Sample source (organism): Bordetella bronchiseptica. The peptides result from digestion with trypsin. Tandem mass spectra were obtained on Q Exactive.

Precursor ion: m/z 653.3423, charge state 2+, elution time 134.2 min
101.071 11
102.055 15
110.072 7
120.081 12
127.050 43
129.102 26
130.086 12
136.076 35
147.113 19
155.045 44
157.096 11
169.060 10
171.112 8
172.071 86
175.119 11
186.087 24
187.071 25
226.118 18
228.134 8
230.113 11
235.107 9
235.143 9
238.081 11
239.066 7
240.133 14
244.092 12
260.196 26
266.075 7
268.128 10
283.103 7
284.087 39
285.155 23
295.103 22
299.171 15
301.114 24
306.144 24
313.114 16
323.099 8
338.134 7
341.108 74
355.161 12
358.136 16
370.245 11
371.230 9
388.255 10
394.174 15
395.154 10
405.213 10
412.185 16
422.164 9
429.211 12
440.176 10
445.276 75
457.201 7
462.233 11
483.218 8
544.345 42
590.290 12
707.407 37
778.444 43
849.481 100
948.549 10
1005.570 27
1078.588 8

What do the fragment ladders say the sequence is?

The precursor's neutral mass is 1304.670 Da, given m/z 653.3423 and charge 2+.

Take water plus a proton (19.018) as the start and read the y series from the C-terminus:
y1 147.113: +128.095 = K
y2 260.196: +113.083 = L/I
y3 388.255: +128.059 = Q
y4 445.276: +57.021 = G
y5 544.345: +99.069 = V
y6 707.407: +163.062 = Y
y7 778.444: +71.037 = A
y8 849.481: +71.037 = A
y9 948.549: +99.068 = V
y10 1005.570: +57.021 = G
Delta mass, final y ion to intact peptide (MH+): 300.11 = perhaps H + Y, or N + W (order unknown)

In the b series, reading runs from the N-terminus and begins at a proton (1.007):
b2 172.071: +171.064 = perhaps G + N (order unknown)
b3 301.114: +129.043 = E
b4 358.136: +57.022 = G
b5 457.201: +99.065 = V

Together the steps give [gap 171.064]EGVAAYVGQLK, with each open stretch written as its mass. Mass does not tell L from I, so L stands for either.

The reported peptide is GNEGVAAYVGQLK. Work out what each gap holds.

171.064 Da is GN, whose residues add up to 171.064.
The whole peptide comes to 1304.672 Da, against 1304.670 measured.

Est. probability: 99%
Identified fragments: 147.113 (y1) | 260.196 (y2) | 388.255 (y3) | 445.276 (y4) | 544.345 (y5) | 707.407 (y6) | 778.444 (y7) | 849.481 (y8) | 948.549 (y9) | 1005.570 (y10) | 172.071 (b2) | 301.114 (b3) | 358.136 (b4) | 457.201 (b5) | 129.102 (y1-H2O) | 130.086 (y1-NH3) | 370.245 (y3-H2O) | 371.230 (y3-NH3) | 155.045 (b2-NH3) | 283.103 (b3-H2O) | 284.087 (b3-NH3) | 341.108 (b4-NH3) | 440.176 (b5-NH3) | 429.211 (a5) | 157.096 (int(GV)) | 169.060 (int(EG-H2O)) | 171.112 (int(VA)) | 186.087 (int(GQ)) | 187.071 (int(EG)) | 228.134 (int(GVA)) | 235.107 (int(AY)) | 244.092 (int(NE)) | 285.155 (int(VGQ)) | 299.171 (int(GQL)) | 306.144 (int(AAY)) | 405.213 (int(VAAY)) | 101.071 (Q immonium) | 102.055 (E immonium) | 136.076 (Y immonium)